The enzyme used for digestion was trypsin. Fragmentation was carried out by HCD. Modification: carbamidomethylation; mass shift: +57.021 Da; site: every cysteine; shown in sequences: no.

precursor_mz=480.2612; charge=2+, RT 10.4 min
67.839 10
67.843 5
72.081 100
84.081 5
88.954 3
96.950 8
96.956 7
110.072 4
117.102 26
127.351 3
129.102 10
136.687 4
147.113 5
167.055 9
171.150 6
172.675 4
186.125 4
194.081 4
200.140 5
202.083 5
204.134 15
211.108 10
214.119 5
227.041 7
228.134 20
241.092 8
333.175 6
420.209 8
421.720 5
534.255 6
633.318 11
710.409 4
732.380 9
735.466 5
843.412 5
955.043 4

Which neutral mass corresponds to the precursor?
Mass (neutral) 958.508 Da, computed as (m/z − 1.00728) × 2.

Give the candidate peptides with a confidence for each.
VQVVNSEGK 99%

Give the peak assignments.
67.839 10 none
67.843 5 none
72.081 100 Imm-V
84.081 5 Imm-K-NH3
88.954 3 none
96.950 8 none
96.956 7 none
110.072 4 none
117.102 26 none
127.351 3 none
129.102 10 y1-H2O
136.687 4 none
147.113 5 y1
167.055 9 none
171.150 6 none
172.675 4 none
186.125 4 y2-H2O
194.081 4 none
200.140 5 a2
202.083 5 internal NS
204.134 15 y2
211.108 10 b2-NH3
214.119 5 internal VN
227.041 7 none
228.134 20 b2
241.092 8 none
333.175 6 y3
420.209 8 y4
421.720 5 y8-H2O^2
534.255 6 y5
633.318 11 y6
710.409 4 none
732.380 9 y7
735.466 5 none
843.412 5 y8-NH3
955.043 4 none